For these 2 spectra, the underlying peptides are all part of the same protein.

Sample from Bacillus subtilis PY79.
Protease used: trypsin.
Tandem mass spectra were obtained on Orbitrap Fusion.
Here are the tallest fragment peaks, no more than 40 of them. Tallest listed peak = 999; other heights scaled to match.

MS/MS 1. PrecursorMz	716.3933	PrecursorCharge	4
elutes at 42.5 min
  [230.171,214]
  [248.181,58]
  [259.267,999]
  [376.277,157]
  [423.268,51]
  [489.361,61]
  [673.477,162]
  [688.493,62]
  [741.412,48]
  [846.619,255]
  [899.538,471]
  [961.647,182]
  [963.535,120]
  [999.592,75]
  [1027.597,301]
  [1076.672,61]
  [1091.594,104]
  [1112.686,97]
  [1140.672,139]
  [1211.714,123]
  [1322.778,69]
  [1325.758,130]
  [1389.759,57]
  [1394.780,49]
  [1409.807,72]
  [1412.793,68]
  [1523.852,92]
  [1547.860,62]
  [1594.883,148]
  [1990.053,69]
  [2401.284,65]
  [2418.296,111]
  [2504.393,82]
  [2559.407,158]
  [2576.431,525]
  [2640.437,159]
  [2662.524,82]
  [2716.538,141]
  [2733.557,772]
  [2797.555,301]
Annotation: y1 376.277 | y2 489.361 | y3 846.619 | y4 961.647 | y5 1076.672 | b4 963.535 | b5 1091.594 | b8 1389.759 | y7-CH4SO 1322.778 | y8-CH4SO 1409.807 | y9-CH4SO 1523.852 | y10-CH4SO 1594.883 | b4-CH4SO 899.538 | b5-CH4SO 1027.597 | b7-CH4SO 1211.714 | b8-CH4SO 1325.758 | b9-CH4SO 1412.793 | a2 673.477 | cleaved tag 230.171
Best hit: [+229.1629]-K[+229.1629]NM[+15.9949]DQIANSYM[+15.9949]DDK[+229.1629]IK[+229.1629]
How sure: confident

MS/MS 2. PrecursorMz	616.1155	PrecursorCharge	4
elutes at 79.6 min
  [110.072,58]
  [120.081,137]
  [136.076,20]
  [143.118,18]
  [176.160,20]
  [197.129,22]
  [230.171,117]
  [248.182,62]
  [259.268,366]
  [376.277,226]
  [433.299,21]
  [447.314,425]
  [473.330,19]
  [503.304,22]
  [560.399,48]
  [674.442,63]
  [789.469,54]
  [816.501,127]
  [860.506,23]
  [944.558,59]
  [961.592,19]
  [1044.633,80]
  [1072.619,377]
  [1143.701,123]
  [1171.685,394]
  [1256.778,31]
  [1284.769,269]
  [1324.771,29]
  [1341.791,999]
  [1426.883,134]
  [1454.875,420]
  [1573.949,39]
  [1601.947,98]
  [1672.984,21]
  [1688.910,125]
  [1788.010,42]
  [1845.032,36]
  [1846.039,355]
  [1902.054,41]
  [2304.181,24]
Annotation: y1 376.277 | y2 447.314 | y3 560.399 | y5 674.442 | y6 789.469 | y7 860.506 | b3 816.501 | b4 944.558 | b5 1072.619 | b6 1171.685 | b7 1284.769 | b8 1341.791 | b9 1454.875 | b10 1601.947 | b11 1672.984 | b12 1788.010 | b13 1845.032 | b14 1902.054 | b8-NH3 1324.771 | a7 1256.778 | a9 1426.883 | a10 1573.949 | imm F 120.081 | cleaved tag 230.171
Best hit: [+229.1629]-NK[+229.1629]DQQVLGLFADGGLAK[+229.1629]
How sure: confident

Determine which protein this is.
Alkaline phosphatase 4 (phoA, P19406).

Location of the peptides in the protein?
KNMDQIANSYMDDKIK (173-188), NKDQQVLGLFADGGLAK (232-248).

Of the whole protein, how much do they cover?
They cover 33 of 461 residues (7%).